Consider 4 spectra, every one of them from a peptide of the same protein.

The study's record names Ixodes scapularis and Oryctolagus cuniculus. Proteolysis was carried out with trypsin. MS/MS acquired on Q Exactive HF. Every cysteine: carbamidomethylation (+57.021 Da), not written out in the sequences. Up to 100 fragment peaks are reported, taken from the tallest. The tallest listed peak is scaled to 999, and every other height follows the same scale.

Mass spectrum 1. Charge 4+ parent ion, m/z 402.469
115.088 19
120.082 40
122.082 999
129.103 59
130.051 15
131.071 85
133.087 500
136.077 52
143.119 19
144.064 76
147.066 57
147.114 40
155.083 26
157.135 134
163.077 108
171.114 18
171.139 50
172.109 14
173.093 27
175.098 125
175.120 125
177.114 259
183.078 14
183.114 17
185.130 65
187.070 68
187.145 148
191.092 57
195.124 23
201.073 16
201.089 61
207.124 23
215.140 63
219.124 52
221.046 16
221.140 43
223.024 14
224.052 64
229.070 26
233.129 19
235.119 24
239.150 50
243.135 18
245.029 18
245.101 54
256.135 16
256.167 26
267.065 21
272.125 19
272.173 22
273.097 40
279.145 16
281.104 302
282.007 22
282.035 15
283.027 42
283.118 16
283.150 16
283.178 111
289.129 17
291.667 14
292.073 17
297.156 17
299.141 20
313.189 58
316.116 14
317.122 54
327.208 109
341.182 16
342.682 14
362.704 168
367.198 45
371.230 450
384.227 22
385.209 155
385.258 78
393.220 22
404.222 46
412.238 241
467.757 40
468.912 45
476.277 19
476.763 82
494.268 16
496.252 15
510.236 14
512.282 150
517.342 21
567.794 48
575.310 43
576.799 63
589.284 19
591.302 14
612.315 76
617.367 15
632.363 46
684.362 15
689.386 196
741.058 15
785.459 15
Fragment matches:
175.120 y1 +R
291.667 y4(2+) +HNR
362.704 y6(2+) +AA
412.238 y7(2+) +V
476.763 y8(2+) +E
512.282 y9(2+) +A
576.799 y10(2+) +E
612.315 y11(2+) +A
185.130 b2 +AL
313.189 b3 +Q
384.227 b4 +A
283.150 y4-NH3(2+)
467.757 y8-H2O(2+)
567.794 y10-H2O(2+)
367.198 b4-NH3
157.135 a2
First choice: ALQAAEAEVAAHNRR
Certainty: 0.99

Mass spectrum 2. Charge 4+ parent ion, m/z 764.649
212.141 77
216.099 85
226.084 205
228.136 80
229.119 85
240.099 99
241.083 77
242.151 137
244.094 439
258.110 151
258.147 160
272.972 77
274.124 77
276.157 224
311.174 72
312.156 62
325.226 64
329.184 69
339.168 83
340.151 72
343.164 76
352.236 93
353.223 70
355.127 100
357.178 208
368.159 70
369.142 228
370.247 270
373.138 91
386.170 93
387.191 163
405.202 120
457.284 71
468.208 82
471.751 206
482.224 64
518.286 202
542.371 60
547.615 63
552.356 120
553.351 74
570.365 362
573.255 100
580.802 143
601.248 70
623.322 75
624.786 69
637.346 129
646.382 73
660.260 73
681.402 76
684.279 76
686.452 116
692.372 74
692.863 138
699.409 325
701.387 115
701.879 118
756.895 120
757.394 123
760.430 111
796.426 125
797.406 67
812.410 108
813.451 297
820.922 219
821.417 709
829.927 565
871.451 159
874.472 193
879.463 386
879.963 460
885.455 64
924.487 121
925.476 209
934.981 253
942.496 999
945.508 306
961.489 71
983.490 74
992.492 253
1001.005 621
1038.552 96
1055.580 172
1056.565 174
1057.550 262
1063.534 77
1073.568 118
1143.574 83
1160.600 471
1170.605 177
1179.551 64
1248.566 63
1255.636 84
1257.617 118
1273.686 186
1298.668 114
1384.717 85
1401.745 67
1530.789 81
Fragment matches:
276.157 y2 +EK
405.202 y3 +E
518.286 y4 +L
646.382 y5 +K
760.430 y6 +N
874.472 y7 +N
945.508 y8 +A
1073.568 y9 +Q
1160.600 y10 +S
580.802 y10(2+)
1273.686 y11 +L
637.346 y11(2+)
1401.745 y12 +Q
1530.789 y13 +E
829.927 y14(2+) +Q
879.463 y15(2+) +V
1001.005 y17(2+) +DQ
1057.550 y18(2+) +L
370.247 b3 +KIQ
457.284 b4 +S
570.365 b5 +I
699.409 b6 +E
813.451 b7 +N
942.496 b8 +E
471.751 b8(2+)
1055.580 b9 +L
1170.605 b10 +D
1298.668 b11 +Q
258.147 y2-H2O
387.191 y3-H2O
1143.574 y10-NH3
1384.717 y12-NH3
692.372 y12-H2O(2+)
692.863 y12-NH3(2+)
756.895 y13-H2O(2+)
820.922 y14-H2O(2+)
821.417 y14-NH3(2+)
934.981 y16-NH3(2+)
992.492 y17-NH3(2+)
352.236 b3-H2O
353.223 b3-NH3
552.356 b5-H2O
681.402 b6-H2O
796.426 b7-NH3
924.487 b8-H2O
925.476 b8-NH3
1038.552 b9-NH3
542.371 a5
216.099 int(QS)
226.084 int(EN-H2O)
228.136 int(QV)
229.119 int(LD)
240.099 int(QE-H2O)
242.151 int(IQ)
244.094 int(EN)
258.110 int(QE)
311.174 int(IQS-H2O)
329.184 int(IQS)
339.168 int(IEN-H2O)
343.164 int(DQV)
355.127 int(ENE-H2O)
357.178 int(IEN)
368.159 int(QEQ-H2O)
373.138 int(ENE)
386.170 int(QEQ)
757.394 y13-H2O(2+) M+1
879.963 y15(2+) M+1
First choice: KIQSIENELDQVQEQLSQANNKLEEK
Certainty: 0.99

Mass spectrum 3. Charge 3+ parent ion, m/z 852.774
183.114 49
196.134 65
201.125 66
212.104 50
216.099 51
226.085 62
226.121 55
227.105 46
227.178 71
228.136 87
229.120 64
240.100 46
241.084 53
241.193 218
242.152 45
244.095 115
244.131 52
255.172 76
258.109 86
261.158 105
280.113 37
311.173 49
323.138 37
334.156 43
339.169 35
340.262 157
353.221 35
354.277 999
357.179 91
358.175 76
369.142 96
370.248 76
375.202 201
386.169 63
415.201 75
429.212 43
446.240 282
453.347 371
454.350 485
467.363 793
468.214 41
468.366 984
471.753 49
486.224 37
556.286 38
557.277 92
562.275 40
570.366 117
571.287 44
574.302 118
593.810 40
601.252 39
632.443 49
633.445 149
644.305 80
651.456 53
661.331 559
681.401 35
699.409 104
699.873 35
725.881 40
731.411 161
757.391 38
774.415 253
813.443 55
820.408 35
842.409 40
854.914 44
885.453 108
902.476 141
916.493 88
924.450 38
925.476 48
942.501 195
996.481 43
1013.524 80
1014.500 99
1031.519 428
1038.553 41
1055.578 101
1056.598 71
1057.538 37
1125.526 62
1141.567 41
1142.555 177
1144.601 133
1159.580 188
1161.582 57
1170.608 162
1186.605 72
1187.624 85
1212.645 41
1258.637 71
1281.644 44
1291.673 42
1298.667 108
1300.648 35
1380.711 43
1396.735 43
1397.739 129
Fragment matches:
261.158 y2 +NK
375.202 y3 +N
446.240 y4 +A
574.302 y5 +Q
661.331 y6 +S
774.415 y7 +L
902.476 y8 +Q
1031.519 y9 +E
1159.580 y10 +Q
1258.637 y11 +V
370.248 b3 +KIQ
570.366 b5 +SI
699.409 b6 +E
942.501 b8 +NE
471.753 b8(2+)
1055.578 b9 +L
1170.608 b10 +D
1298.667 b11 +Q
1397.739 b12 +V
244.131 y2-NH3
358.175 y3-NH3
429.212 y4-NH3
557.277 y5-NH3
644.305 y6-NH3
757.391 y7-NH3
885.453 y8-NH3
1014.500 y9-NH3
1141.567 y10-H2O
1142.555 y10-NH3
571.287 y10-H2O(2+)
353.221 b3-NH3
681.401 b6-H2O
925.476 b8-NH3
1038.553 b9-NH3
1281.644 b11-NH3
1380.711 b12-NH3
339.169 int(IEN-H2O)
357.179 int(IEN)
386.169 int(QEQ)
486.224 int(IENE)
First choice: KIQSIENELDQVQEQLSQANNK
Certainty: 0.99

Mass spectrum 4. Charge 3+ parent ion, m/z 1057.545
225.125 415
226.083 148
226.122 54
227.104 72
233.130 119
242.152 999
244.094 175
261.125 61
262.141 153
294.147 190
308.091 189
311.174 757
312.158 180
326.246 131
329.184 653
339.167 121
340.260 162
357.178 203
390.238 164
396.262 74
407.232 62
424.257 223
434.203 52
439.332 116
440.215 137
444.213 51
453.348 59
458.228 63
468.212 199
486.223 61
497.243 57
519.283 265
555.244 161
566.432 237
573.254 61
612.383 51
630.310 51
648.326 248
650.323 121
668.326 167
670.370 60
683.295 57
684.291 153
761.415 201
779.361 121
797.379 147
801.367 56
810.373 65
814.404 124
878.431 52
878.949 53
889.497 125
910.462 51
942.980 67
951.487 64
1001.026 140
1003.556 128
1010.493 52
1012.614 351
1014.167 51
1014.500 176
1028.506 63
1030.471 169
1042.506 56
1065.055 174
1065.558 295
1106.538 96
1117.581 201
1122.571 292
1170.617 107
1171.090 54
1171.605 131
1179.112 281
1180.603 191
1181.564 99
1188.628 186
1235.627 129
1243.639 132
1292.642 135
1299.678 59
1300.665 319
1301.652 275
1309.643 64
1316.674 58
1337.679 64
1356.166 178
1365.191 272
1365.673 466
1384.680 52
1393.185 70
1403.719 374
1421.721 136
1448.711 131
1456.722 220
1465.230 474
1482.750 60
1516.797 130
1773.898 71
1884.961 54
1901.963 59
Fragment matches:
262.141 y2 +DK
390.238 y3 +K
519.283 y4 +E
648.326 y5 +E
761.415 y6 +L
889.497 y7 +K
1003.556 y8 +N
1117.581 y9 +N
1188.628 y10 +A
1316.674 y11 +Q
1403.719 y12 +S
1516.797 y13 +L
1773.898 y15 +EQ
1901.963 y16 +Q
951.487 y16(2+)
1001.026 y17(2+) +V
1065.055 y18(2+) +Q
1122.571 y19(2+) +D
1179.112 y20(2+) +L
1243.639 y21(2+) +E
1300.665 y22(2+) +N
1365.191 y23(2+) +E
1421.721 y24(2+) +I
1465.230 y25(2+) +S
242.152 b2 +IQ
329.184 b3 +S
814.404 b7
1042.506 b9 +LD
630.310 y5-H2O
1170.617 y10-H2O
1171.605 y10-NH3
1299.678 y11-NH3
650.323 y11-NH3(2+)
878.949 y15-NH3(2+)
1884.961 y16-NH3
942.980 y16-NH3(2+)
1356.166 y23-H2O(2+)
1456.722 y25-NH3(2+)
225.125 b2-NH3
311.174 b3-H2O
312.158 b3-NH3
424.257 b4-H2O
668.326 b6-NH3
797.379 b7-NH3
910.462 b8-NH3
226.083 int(EN-H2O)
244.094 int(EN)
339.167 int(IEN-H2O)
357.178 int(IEN)
444.213 int(SIEN)
458.228 int(QSIE)
486.223 int(IENE)
1065.558 y18(2+) M+1
First choice: IQSIENELDQVQEQLSQANNKLEEKDK
Certainty: 0.90

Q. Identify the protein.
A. Putative tropomyosin (A0A4D5RAX6, Ixodes scapularis).

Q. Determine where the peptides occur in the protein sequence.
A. KIQSIENELDQVQEQLSQANNK (37-58), KIQSIENELDQVQEQLSQANNKLEEK (37-62), IQSIENELDQVQEQLSQANNKLEEKDK (38-64), ALQAAEAEVAAHNRR (65-79).

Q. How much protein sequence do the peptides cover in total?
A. 43 of 305 residues covered (14%).